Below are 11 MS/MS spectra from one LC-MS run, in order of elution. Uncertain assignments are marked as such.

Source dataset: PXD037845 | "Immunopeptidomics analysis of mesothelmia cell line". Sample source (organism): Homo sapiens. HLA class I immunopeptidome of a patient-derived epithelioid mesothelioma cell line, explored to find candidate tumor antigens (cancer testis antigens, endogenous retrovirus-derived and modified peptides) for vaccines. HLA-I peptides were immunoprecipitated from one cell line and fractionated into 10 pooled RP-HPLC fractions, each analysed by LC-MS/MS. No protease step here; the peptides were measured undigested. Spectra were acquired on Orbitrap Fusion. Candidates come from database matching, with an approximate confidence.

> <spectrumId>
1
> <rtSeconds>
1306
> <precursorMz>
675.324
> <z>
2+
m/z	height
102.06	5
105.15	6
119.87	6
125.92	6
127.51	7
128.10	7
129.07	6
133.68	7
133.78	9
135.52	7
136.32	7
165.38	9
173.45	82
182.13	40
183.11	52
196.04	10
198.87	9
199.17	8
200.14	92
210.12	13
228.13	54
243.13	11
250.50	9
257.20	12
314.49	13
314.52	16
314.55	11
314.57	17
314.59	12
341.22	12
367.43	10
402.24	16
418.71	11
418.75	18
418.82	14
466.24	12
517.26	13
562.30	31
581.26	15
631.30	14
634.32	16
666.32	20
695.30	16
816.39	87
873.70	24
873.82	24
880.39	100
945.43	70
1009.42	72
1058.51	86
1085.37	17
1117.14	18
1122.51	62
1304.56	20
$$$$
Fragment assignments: y4 466.24, y5 581.26, y6 695.30, y8 880.39, y9 1009.42, y10 1122.51, b2 228.13, b3 341.22, y4-CH4SO 402.24, y6-CH4SO 631.30, y8-CH4SO 816.39, y9-CH4SO 945.43, y10-CH4SO 1058.51, b2-H2O 210.12, a2 200.14, precursor-H2O 2+ 666.32, imm(E) 102.06
Proposed peptide: QVIEGQNDTM[Oxidation]AK
ID confidence: very high
Lower-ranked matches: none
Chemical formula: C54H92N16O22S
Bond coverage: 6 of 11
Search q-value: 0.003
Measured neutral mass: 1348.633 Da

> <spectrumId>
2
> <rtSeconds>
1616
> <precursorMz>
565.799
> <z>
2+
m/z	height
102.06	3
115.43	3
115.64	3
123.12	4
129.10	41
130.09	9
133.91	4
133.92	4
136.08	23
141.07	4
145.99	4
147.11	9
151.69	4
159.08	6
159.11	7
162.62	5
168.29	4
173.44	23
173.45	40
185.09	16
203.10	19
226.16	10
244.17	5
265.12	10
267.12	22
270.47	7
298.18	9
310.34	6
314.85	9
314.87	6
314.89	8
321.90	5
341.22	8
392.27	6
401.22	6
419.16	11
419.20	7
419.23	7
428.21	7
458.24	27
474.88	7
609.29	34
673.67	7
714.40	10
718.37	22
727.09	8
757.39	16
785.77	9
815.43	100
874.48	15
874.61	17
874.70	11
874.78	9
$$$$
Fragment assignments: -
Proposed peptide: unassigned
Measured neutral mass: 1129.583 Da

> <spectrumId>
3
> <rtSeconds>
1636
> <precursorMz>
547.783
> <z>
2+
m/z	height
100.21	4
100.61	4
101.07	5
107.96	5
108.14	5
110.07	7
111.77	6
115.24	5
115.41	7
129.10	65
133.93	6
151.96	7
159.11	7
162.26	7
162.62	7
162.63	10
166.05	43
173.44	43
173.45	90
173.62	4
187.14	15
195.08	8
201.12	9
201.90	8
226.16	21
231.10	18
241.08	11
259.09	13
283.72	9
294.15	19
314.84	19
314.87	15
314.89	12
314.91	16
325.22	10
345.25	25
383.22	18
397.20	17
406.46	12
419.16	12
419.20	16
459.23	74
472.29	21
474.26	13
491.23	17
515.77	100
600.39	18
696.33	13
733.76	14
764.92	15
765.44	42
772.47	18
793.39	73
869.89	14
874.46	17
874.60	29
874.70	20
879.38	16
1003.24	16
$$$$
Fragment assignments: -
Proposed peptide: no peptide assigned
Measured neutral mass: 1093.551 Da

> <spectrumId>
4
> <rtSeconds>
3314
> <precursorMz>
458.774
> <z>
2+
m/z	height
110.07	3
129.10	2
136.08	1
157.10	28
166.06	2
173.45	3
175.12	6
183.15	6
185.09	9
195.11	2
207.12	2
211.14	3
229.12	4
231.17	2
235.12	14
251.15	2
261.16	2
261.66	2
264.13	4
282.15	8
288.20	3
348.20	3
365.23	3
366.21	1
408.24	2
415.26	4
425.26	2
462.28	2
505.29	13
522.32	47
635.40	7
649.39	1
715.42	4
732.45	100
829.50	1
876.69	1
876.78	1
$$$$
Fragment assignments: y1 175.12, y2 288.20, y3 425.26, y4 522.32, y4 2+ 261.66, y5 635.40, y6 732.45, y7 829.50, y7 2+ 415.26, b2 185.09, b3 282.15, y3-NH3 408.24, y4-NH3 505.29, y6-NH3 715.42, b3-H2O 264.13, a2 157.10, int(PI-CO) 183.15, int(PP) 195.11, int(PH-CO) 207.12, int(PI) 211.14, int(PH) 235.12, int(HL) 251.15, int(IPH) 348.20, imm(H) 110.07
Proposed peptide: SPPIPHLR
ID confidence: very high
Lower-ranked matches: none
Chemical formula: C42H69N13O10
Bond coverage: 7 of 7
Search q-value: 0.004
Measured neutral mass: 915.533 Da

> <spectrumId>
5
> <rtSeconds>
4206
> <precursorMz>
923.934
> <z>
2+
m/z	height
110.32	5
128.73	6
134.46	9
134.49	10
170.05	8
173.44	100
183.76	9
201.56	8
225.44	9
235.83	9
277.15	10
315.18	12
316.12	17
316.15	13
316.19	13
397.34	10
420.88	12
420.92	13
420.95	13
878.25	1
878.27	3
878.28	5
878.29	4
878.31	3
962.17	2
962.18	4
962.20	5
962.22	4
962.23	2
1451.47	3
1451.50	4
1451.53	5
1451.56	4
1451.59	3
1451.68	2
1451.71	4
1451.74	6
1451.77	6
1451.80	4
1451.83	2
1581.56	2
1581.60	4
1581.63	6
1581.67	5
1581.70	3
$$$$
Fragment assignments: -
Proposed peptide: no peptide assigned
Measured neutral mass: 1845.853 Da

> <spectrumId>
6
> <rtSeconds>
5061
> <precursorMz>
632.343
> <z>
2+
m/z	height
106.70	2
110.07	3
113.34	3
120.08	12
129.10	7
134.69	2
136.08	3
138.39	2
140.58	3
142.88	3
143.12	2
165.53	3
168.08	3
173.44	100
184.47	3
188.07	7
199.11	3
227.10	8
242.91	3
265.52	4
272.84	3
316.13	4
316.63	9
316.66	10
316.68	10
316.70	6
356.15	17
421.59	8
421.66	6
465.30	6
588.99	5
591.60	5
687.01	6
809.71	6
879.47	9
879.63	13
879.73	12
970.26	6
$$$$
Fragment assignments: -
Proposed peptide: unassigned
Measured neutral mass: 1262.671 Da

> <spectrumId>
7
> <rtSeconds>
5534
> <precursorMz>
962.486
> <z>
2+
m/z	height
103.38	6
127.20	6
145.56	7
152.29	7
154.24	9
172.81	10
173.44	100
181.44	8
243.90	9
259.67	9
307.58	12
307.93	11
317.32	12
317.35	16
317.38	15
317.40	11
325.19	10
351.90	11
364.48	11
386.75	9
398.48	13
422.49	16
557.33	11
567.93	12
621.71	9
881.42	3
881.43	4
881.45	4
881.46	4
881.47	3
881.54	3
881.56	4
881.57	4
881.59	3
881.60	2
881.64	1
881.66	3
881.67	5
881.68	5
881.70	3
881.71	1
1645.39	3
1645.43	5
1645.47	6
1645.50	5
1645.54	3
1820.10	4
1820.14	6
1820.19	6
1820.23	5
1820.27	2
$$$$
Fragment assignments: -
Proposed peptide: unidentified
Measured neutral mass: 1922.957 Da

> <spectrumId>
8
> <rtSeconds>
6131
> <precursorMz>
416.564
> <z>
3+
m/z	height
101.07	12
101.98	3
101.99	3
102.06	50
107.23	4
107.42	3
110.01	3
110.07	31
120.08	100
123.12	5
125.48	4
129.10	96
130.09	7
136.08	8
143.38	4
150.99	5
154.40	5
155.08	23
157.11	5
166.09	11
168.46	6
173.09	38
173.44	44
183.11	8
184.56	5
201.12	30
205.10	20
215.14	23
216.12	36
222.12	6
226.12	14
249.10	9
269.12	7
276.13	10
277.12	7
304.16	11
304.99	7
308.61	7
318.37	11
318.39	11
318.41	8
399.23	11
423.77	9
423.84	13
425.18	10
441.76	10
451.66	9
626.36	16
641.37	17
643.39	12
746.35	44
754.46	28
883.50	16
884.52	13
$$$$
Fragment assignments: -
Proposed peptide: unknown
Measured neutral mass: 1246.670 Da

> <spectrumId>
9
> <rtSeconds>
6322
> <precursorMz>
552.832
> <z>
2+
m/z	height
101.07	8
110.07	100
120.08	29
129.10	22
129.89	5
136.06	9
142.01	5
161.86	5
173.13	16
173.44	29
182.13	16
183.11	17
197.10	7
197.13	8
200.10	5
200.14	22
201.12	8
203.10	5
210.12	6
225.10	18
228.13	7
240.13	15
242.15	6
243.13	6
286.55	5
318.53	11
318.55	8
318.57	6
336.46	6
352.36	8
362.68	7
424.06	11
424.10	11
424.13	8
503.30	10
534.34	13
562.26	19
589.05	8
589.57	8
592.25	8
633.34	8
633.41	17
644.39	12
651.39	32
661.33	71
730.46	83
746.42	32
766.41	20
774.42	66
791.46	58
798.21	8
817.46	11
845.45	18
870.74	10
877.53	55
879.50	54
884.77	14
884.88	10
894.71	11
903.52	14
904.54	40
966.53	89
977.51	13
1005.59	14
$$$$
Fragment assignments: y6 644.39, y7 791.46, y8 904.54, y9 1005.59, y9 2+ 503.30, b2 201.12, b6 730.46, y1-H2O 129.10, y7-NH3 774.42, b2-H2O 183.11, a2 173.13, imm(F) 120.08
Proposed peptide: VTIFIRGGNK
ID confidence: high
Lower-ranked matches: none
Chemical formula: C50H85N15O13
Bond coverage: 5 of 9
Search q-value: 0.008
Measured neutral mass: 1103.649 Da

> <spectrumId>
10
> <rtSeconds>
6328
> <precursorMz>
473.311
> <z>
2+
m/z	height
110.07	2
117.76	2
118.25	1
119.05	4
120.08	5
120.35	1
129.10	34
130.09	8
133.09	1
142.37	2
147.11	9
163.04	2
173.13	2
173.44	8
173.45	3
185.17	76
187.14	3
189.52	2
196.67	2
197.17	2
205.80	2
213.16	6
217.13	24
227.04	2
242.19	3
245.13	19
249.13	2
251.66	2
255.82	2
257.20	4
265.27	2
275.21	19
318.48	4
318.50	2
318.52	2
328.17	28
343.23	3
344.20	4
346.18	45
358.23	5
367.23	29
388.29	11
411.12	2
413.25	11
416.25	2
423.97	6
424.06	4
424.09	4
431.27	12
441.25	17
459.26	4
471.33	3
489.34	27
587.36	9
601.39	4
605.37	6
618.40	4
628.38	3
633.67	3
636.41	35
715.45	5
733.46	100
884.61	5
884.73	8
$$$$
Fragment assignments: y1 147.11, y2 275.21, y3 388.29, y4 489.34, y5 636.41, y6 733.46, y6 2+ 367.23, b2 213.16, y1-H2O 129.10, y1-NH3 130.09, y2-H2O 257.20, y4-H2O 471.33, y5-H2O 618.40, y6-H2O 715.45, y6-H2O 2+ 358.23, a2 185.17, int(PF-CO) 217.13, int(IK) 242.19, int(PF) 245.13, int(FT) 249.13, int(PFT-H2O) 328.17, int(TIK) 343.23, int(PFT) 346.18, int(IPFT) 459.26, int(PFTIK) 587.36, imm(F) 120.08
Proposed peptide: VIPFTIKK
ID confidence: very high
Lower-ranked matches: none
Chemical formula: C47H80N10O10
Bond coverage: 6 of 7
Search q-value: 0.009
Measured neutral mass: 944.607 Da

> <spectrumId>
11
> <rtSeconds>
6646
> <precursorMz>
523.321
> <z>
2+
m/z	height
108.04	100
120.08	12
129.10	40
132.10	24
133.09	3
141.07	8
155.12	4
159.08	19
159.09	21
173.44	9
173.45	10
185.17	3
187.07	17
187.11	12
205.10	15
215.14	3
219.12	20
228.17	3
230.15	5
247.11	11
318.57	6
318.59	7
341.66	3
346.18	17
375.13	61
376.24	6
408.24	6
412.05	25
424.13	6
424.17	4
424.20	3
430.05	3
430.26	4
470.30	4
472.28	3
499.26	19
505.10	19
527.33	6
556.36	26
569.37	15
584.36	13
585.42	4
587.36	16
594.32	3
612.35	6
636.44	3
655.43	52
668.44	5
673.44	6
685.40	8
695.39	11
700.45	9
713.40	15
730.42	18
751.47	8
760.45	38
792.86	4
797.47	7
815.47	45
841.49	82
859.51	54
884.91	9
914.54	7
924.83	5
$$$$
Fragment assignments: y1 132.10, b2 247.11, b3 346.18, b5 587.36, b6 700.45, b7 815.47, b7 2+ 408.24, b8 914.54, b6-CH4SO 636.44, b7-CH4SO 751.47, b7-H2O 797.47, a2 219.12
Proposed peptide: M[Oxidation]VVKIIDVL
ID confidence: high
Lower-ranked matches: none
Chemical formula: C48H88N10O13S
Bond coverage: 6 of 8
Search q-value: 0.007
Measured neutral mass: 1044.627 Da